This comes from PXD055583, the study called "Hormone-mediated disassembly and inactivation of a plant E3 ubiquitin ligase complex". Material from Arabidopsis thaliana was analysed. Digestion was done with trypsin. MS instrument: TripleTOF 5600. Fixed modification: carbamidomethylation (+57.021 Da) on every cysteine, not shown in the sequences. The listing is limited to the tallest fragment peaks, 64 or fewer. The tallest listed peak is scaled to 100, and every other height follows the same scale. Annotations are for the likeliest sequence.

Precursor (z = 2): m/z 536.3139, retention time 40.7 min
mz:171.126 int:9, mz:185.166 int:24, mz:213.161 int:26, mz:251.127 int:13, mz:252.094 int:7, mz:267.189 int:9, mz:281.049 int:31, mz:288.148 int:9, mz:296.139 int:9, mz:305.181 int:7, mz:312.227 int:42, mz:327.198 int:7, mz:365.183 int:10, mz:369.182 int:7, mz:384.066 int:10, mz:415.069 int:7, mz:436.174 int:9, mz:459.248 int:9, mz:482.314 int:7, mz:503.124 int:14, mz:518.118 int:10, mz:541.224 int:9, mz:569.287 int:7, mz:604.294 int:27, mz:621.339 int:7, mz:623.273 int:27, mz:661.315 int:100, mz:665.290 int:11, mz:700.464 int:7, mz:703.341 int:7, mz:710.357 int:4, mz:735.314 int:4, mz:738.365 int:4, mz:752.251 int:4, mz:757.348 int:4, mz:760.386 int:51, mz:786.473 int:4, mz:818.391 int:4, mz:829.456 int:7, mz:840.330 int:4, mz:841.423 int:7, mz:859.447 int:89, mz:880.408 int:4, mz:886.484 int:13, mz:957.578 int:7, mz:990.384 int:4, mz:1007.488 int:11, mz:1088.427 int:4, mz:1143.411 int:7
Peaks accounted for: 604.29 -> y6; 661.32 -> y7; 760.39 -> y8; 859.45 -> y9; 213.16 -> b2; 312.23 -> b3; 185.17 -> a2
Best match: VIVVGPTDSGK
Conf.: 90%
PTMs: none | Mass error: +15.0 ppm | Intensity explained: 50% | Precursor neutral mass: 1070.613 Da | Residues the ladder does not order: V1-I2, P6-K11